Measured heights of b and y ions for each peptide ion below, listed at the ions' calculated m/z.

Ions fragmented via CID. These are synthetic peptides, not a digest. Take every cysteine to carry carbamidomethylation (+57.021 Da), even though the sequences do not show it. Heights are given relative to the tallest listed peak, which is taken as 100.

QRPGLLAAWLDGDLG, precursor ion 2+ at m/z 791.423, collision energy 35
285.167 : 9.0 b(2)
361.172 : 2.0 y(4)
476.199 : 6.0 y(5)
497.285 : 4.0 b(9)²⁺
552.325 : 7.0 b(5)
553.827 : 6.0 b(10)²⁺
589.283 : 23.0 y(6)
611.341 : 15.0 b(11)²⁺
639.851 : 7.0 b(12)²⁺
665.409 : 14.0 b(6)
697.365 : 96.0 b(13)²⁺
727.394 : 2.0 y(14)²⁺
736.446 : 24.0 b(7)
753.907 : 100.0 b(14)²⁺
775.362 : 27.0 y(7)
807.484 : 31.0 b(8)
846.399 : 13.0 y(8)
917.436 : 7.0 y(9)
993.563 : 33.0 b(9)
1030.520 : 4.0 y(10)
1106.647 : 24.0 b(10)
1221.674 : 13.0 b(11)
1278.695 : 1.0 b(12)
1297.679 : 28.0 y(13)
1393.722 : 4.0 b(13)

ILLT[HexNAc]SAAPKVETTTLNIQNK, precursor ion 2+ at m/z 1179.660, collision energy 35
389.214 : 3.0 y(3)
502.298 : 3.0 y(4)
581.309 : 4.0 y(10)²⁺
599.358 : 4.0 b(10)²⁺
616.341 : 12.0 y(5)
694.891 : 1.0 y(12)²⁺
714.403 : 2.0 b(12)²⁺
729.425 : 6.0 y(6)
743.417 : 3.0 y(13)²⁺
778.936 : 3.0 y(14)²⁺
802.456 : 1.0 b(6)
814.454 : 2.0 y(15)²⁺
830.473 : 7.0 y(7)
857.970 : 2.0 y(16)²⁺
871.993 : 2.0 b(15)²⁺
931.521 : 5.0 y(8)
1010.034 : 7.0 y(17)²⁺
1032.568 : 16.0 y(9)
1049.586 : 1.0 b(18)²⁺
1066.576 : 4.0 y(18)²⁺
1098.641 : 3.0 b(9)
1106.607 : 2.0 b(19)²⁺
1123.118 : 2.0 y(19)²⁺
1161.611 : 26.0 y(10)
1197.709 : 1.0 b(10)
1260.679 : 6.0 y(11)
1326.751 : 6.0 b(11)
1388.774 : 2.0 y(12)
1427.799 : 4.0 b(12)
1485.827 : 100.0 y(13)
1528.847 : 1.0 b(13)
1556.864 : 26.0 y(14)
1627.901 : 7.0 y(15)
1714.933 : 6.0 y(16)
1742.979 : 1.0 b(15)
1857.021 : 2.0 b(16)
1970.106 : 4.0 b(17)

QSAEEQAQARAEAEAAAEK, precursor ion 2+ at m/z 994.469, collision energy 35
347.193 : 31.0 y(3)
416.178 : 4.0 b(4)
418.230 : 27.0 y(4)
489.267 : 69.0 y(5)
545.220 : 7.0 b(5)
558.786 : 3.0 y(11)²⁺
585.779 : 3.0 b(11)²⁺
618.309 : 22.0 y(6)
622.815 : 2.0 y(12)²⁺
650.300 : 5.0 b(12)²⁺
658.334 : 6.0 y(13)²⁺
673.279 : 4.0 b(6)
685.818 : 2.0 b(13)²⁺
689.346 : 52.0 y(7)
722.363 : 64.0 y(14)²⁺
744.316 : 7.0 b(7)
750.340 : 7.0 b(14)²⁺
785.858 : 15.0 b(15)²⁺
786.884 : 96.0 y(15)²⁺
818.389 : 14.0 y(8)
821.377 : 29.0 b(16)²⁺
851.406 : 15.0 y(16)²⁺
856.895 : 17.0 b(17)²⁺
872.374 : 2.0 b(8)
886.924 : 46.0 y(17)²⁺
889.426 : 24.0 y(9)
921.417 : 100.0 b(18)²⁺
930.440 : 25.0 y(18)²⁺
943.412 : 4.0 b(9)
1045.527 : 23.0 y(10)
1099.513 : 24.0 b(10)
1116.564 : 31.0 y(11)
1170.550 : 13.0 b(11)
1244.623 : 20.0 y(12)
1299.592 : 50.0 b(12)
1315.660 : 26.0 y(13)
1370.630 : 24.0 b(13)
1443.719 : 28.0 y(14)
1499.672 : 57.0 b(14)
1570.709 : 28.0 b(15)
1572.761 : 12.0 y(15)
1641.746 : 38.0 b(16)
1701.804 : 2.0 y(16)
1712.783 : 27.0 b(17)
1772.841 : 2.0 y(17)
1841.826 : 7.0 b(18)
1859.873 : 3.0 y(18)

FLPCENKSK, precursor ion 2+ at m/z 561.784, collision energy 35
234.145 : 2.0 y(2)
261.160 : 5.0 b(2)
431.708 : 100.0 y(7)²⁺
476.283 : 2.0 y(4)
488.250 : 2.0 y(8)²⁺
605.325 : 1.0 y(5)
765.356 : 2.0 y(6)
862.409 : 36.0 y(7)

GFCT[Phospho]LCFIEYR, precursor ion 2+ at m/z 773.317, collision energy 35
338.182 : 21.0 y(2)
365.128 : 4.0 b(3)
467.225 : 41.0 y(3)
580.309 : 20.0 y(4)
659.226 : 5.0 b(5)
671.272 : 23.0 y(9)²⁺
727.377 : 45.0 y(5)
744.806 : 6.0 y(10)²⁺
819.257 : 4.0 b(6)
887.408 : 100.0 y(6)
966.325 : 3.0 b(7)
1000.492 : 7.0 y(7)
1079.409 : 10.0 b(8)
1181.506 : 5.0 y(8)
1208.452 : 5.0 b(9)
1371.515 : 3.0 b(10)

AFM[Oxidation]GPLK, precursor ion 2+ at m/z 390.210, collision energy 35
147.113 : 7.0 y(1)
219.113 : 21.0 b(2)
281.157 : 3.0 y(5)²⁺
354.691 : 19.0 y(6)²⁺
357.250 : 3.0 y(3)
366.148 : 8.0 b(3)
414.271 : 36.0 y(4)
423.170 : 2.0 b(4)
561.307 : 100.0 y(5)
633.307 : 17.0 b(6)
708.375 : 5.0 y(6)

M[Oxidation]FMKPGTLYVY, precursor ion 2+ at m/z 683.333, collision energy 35
281.150 : 14.0 y(2)
295.111 : 10.0 b(2)
426.152 : 19.0 b(3)
444.213 : 4.0 y(3)
461.730 : 4.0 b(8)²⁺
536.281 : 2.0 y(9)²⁺
543.262 : 100.0 b(9)²⁺
554.247 : 12.0 b(4)
557.297 : 2.0 y(4)
592.796 : 66.0 b(10)²⁺
651.299 : 8.0 b(5)
809.368 : 4.0 b(7)
812.419 : 17.0 y(7)
922.453 : 16.0 b(8)
940.514 : 7.0 y(8)
1071.554 : 6.0 y(9)
1085.516 : 29.0 b(9)
1184.584 : 4.0 b(10)

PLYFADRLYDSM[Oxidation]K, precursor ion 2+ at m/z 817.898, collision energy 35
294.148 : 3.0 y(2)
374.207 : 7.0 b(3)
381.180 : 30.0 y(3)
432.224 : 6.0 b(7)²⁺
464.731 : 1.0 y(7)²⁺
496.207 : 8.0 y(4)
521.276 : 3.0 b(4)
557.763 : 2.0 y(9)²⁺
570.298 : 1.0 b(9)²⁺
592.313 : 3.0 b(5)
627.811 : 4.0 b(10)²⁺
631.298 : 4.0 y(10)²⁺
659.271 : 6.0 y(5)
671.327 : 8.0 b(11)²⁺
707.340 : 24.0 b(6)
712.829 : 26.0 y(11)²⁺
744.845 : 3.0 b(12)²⁺
769.371 : 5.0 y(12)²⁺
772.355 : 7.0 y(6)
863.441 : 6.0 b(7)
928.456 : 27.0 y(7)
976.525 : 11.0 b(8)
1043.483 : 5.0 y(8)
1114.520 : 7.0 y(9)
1139.588 : 21.0 b(9)
1254.615 : 100.0 b(10)
1261.588 : 7.0 y(10)
1341.647 : 8.0 b(11)
1424.651 : 8.0 y(11)
1488.683 : 5.0 b(12)

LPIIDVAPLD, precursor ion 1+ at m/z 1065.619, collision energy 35
324.228 : 6.0 b(3)
344.182 : 5.0 y(3)
415.219 : 3.0 y(4)
437.312 : 1.0 b(4)
552.339 : 10.0 b(5)
651.408 : 24.0 b(6)
722.445 : 100.0 b(7)
742.398 : 9.0 y(7)
819.497 : 12.0 b(8)
855.482 : 3.0 y(8)
932.582 : 40.0 b(9)
952.535 : 5.0 y(9)

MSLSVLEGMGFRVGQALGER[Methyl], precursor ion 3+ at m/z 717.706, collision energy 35
318.177 : 2.0 y(2)
332.164 : 2.0 b(3)
375.199 : 6.0 y(3)
419.196 : 2.0 b(4)
422.238 : 2.0 y(8)²⁺
488.283 : 6.0 y(4)
500.288 : 18.0 y(9)²⁺
518.264 : 5.0 b(5)
559.320 : 9.0 y(5)
573.823 : 15.0 y(10)²⁺
602.333 : 29.0 y(11)²⁺
631.348 : 6.0 b(6)
654.826 : 21.0 b(12)²⁺
667.854 : 16.0 y(12)²⁺
687.378 : 14.0 y(6)
696.364 : 59.0 y(13)²⁺
704.360 : 11.0 b(13)²⁺
732.871 : 2.0 b(14)²⁺
744.400 : 17.0 y(7)
760.886 : 37.0 y(14)²⁺
796.900 : 5.0 b(15)²⁺
817.412 : 100.0 b(8)
832.418 : 12.0 b(16)²⁺
843.468 : 10.0 y(8)
866.962 : 24.0 y(16)²⁺
888.960 : 10.0 b(17)²⁺
910.478 : 39.0 y(17)²⁺
917.471 : 2.0 b(18)²⁺
948.453 : 4.0 b(9)
967.020 : 31.0 y(18)²⁺
981.992 : 2.0 b(19)²⁺
1005.474 : 1.0 b(10)
1010.536 : 24.0 y(19)²⁺
1152.543 : 2.0 b(11)

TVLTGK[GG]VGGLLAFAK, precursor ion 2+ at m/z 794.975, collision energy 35
314.207 : 4.0 b(3)
360.226 : 3.0 y(7)²⁺
365.218 : 12.0 y(3)
388.737 : 2.0 y(8)²⁺
407.245 : 2.0 b(7)²⁺
415.255 : 7.0 b(4)
435.756 : 2.0 b(8)²⁺
436.255 : 12.0 y(4)
438.271 : 1.0 y(9)²⁺
464.267 : 2.0 b(9)²⁺
472.277 : 4.0 b(5)
520.809 : 2.0 b(10)²⁺
549.340 : 11.0 y(5)
559.340 : 8.0 y(10)²⁺
577.351 : 3.0 b(11)²⁺
587.851 : 12.0 y(11)²⁺
612.869 : 3.0 b(12)²⁺
638.375 : 51.0 y(12)²⁺
662.424 : 5.0 y(6)
686.403 : 22.0 b(13)²⁺
694.917 : 79.0 y(13)²⁺
714.414 : 21.0 b(6)
719.445 : 36.0 y(7)
721.922 : 18.0 b(14)²⁺
744.451 : 5.0 y(14)²⁺
776.466 : 100.0 y(8)
813.483 : 15.0 b(7)
870.504 : 7.0 b(8)
875.535 : 40.0 y(9)
927.526 : 4.0 b(9)
1040.610 : 6.0 b(10)
1117.673 : 11.0 y(10)
1153.694 : 8.0 b(11)
1174.694 : 29.0 y(11)
1224.731 : 10.0 b(12)
1275.742 : 17.0 y(12)
1371.799 : 8.0 b(13)
1388.826 : 7.0 y(13)
1442.837 : 9.0 b(14)

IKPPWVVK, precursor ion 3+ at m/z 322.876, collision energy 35
147.113 : 10.0 y(1)
173.128 : 4.0 y(3)²⁺
218.650 : 1.0 b(4)²⁺
242.186 : 8.0 b(2)
246.181 : 18.0 y(2)
266.168 : 2.0 y(4)²⁺
311.689 : 49.0 b(5)²⁺
314.694 : 14.0 y(5)²⁺
339.239 : 3.0 b(3)
345.250 : 46.0 y(3)
361.223 : 10.0 b(6)²⁺
363.221 : 64.0 y(6)²⁺
410.758 : 4.0 b(7)²⁺
427.268 : 100.0 y(7)²⁺
531.329 : 7.0 y(4)
622.371 : 2.0 b(5)

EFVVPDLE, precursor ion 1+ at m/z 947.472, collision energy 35
376.187 : 2.0 b(3)
473.224 : 100.0 y(4)
475.255 : 5.0 b(4)
572.293 : 13.0 y(5)
671.361 : 11.0 y(6)
687.335 : 4.0 b(6)
800.419 : 50.0 b(7)
818.429 : 5.0 y(7)

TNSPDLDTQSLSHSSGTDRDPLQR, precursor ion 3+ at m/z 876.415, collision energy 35
303.130 : 2.2 b(3)
392.725 : 4.3 y(6)²⁺
513.314 : 35.5 y(4)
515.210 : 2.2 b(5)
529.273 : 2.2 y(9)²⁺
572.789 : 2.2 y(10)²⁺
616.305 : 4.3 y(11)²⁺
628.294 : 2.2 b(6)
684.834 : 4.3 y(12)²⁺
728.350 : 11.8 y(13)²⁺
743.321 : 4.3 b(7)
784.442 : 5.4 y(6)
785.853 : 4.3 b(15)²⁺
828.408 : 14.0 y(15)²⁺
844.368 : 4.3 b(8)
864.887 : 15.1 b(17)²⁺
892.438 : 6.5 y(16)²⁺
942.962 : 34.4 y(17)²⁺
1000.517 : 31.2 y(8)
1057.538 : 23.6 y(9)
1057.965 : 49.4 b(20)²⁺
1059.459 : 12.9 b(10)
1106.491 : 1.1 b(21)²⁺
1114.531 : 11.8 y(20)²⁺
1163.057 : 100.0 y(21)²⁺
1206.573 : 36.6 y(22)²⁺
1227.062 : 2.2 b(23)²⁺